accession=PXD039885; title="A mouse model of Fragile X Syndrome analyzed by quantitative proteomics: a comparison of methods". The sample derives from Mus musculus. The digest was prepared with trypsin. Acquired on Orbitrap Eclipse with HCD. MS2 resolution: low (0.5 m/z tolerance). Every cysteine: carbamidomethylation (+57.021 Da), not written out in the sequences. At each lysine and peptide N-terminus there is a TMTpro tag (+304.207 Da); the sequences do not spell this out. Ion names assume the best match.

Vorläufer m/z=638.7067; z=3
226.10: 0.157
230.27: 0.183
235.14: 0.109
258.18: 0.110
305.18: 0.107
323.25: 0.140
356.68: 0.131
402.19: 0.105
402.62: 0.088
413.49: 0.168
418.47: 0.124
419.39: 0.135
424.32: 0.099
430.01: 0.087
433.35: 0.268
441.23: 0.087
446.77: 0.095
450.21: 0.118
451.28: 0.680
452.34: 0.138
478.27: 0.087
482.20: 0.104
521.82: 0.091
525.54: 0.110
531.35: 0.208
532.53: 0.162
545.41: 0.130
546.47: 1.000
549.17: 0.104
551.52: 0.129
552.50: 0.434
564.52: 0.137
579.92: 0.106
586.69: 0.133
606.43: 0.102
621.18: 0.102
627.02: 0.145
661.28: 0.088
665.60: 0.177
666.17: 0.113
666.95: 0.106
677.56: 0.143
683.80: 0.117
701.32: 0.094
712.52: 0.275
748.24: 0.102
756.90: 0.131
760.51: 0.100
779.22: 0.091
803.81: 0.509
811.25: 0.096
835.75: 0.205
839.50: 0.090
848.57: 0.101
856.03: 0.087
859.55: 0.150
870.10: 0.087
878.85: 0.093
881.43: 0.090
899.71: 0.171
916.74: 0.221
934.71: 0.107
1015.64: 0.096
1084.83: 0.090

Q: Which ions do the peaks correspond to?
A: 451.28 -> y1, 552.50 -> y2, 665.60 -> y3, 899.71 -> y5, 546.47 -> b2, 803.81 -> b4, 916.74 -> b5, 1015.64 -> b6, 433.35 -> b1 or y1-H2O, 452.34 -> y1 M+1

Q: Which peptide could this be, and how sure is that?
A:
  QIPCIVSM(+15.99)LTK (near certain)

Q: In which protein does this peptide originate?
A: Caspase-3 (Casp3, P70677), residues 261 to 271.

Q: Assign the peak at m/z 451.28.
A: m/z 451.28 corresponds to y1, i.e. the last residue (K), charge 1+.